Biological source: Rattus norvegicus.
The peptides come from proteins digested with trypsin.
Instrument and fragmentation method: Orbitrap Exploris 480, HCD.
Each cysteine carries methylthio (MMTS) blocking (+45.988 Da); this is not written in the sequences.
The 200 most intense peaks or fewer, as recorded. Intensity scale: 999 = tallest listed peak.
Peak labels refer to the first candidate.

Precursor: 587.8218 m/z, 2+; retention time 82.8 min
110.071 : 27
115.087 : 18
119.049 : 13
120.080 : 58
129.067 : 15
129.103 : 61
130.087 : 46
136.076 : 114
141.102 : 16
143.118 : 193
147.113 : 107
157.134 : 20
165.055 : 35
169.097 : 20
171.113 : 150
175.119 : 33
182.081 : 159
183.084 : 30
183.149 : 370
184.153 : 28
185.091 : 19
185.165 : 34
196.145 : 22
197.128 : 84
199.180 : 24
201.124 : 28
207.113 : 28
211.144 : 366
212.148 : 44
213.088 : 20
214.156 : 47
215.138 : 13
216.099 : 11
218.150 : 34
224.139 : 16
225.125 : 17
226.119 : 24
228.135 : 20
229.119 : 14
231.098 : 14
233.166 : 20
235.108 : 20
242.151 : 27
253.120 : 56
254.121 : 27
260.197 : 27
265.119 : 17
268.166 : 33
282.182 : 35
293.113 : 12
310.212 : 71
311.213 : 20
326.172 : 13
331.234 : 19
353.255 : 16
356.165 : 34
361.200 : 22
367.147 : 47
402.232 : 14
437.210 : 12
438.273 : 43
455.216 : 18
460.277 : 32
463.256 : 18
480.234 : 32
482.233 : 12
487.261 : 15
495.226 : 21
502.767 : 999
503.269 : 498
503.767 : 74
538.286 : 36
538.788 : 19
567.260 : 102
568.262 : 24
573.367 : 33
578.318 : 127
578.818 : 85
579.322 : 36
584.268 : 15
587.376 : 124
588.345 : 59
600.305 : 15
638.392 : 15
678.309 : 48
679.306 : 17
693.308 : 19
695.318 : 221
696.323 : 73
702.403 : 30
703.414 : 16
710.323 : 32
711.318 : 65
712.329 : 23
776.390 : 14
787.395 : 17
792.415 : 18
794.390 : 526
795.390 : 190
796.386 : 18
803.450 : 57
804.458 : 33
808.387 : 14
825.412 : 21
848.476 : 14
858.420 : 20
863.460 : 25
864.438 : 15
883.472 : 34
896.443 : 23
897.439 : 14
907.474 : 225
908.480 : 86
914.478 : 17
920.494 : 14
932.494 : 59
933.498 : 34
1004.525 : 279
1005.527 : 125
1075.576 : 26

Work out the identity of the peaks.
502.77 is y9 2+; 794.39 is y7; 503.27 is y9 2+ isotope; 183.15 is PL-CO internal; 211.14 is PL internal; 1004.53 is y9; 907.47 is y8; 695.32 is y6; 143.12 is a2; 795.39 is y7 isotope; 171.11 is b2; 1005.53 is y9 isotope; 147.11 is y1; 567.26 is y5; 908.48 is y8 isotope; 503.77 is y9 2+ 2nd isotope; 696.32 is y6 isotope; 310.21 is PLV internal; 129.10 is y1-H2O; 367.15 is y3; 130.09 is y1-NH3; 212.15 is PL internal isotope; 438.27 is PLVQ internal; 538.29 is y10 2+; 282.18 is APL internal; 218.15 is y2; 268.17 is b3; 480.23 is y4; 201.12 is y2-NH3; 184.15 is PL-CO internal isotope; 568.26 is y5 isotope; 311.21 is PLV internal isotope; 228.14 is VQ internal; 169.10 is AP internal; 538.79 is y10 2+ isotope; 141.10 is AP-CO internal; 638.39 is PLVQSL internal; 216.10 is QS internal

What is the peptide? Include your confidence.
VAPLVQSLCAK
Estimated confidence: 99%
Competing matches: none close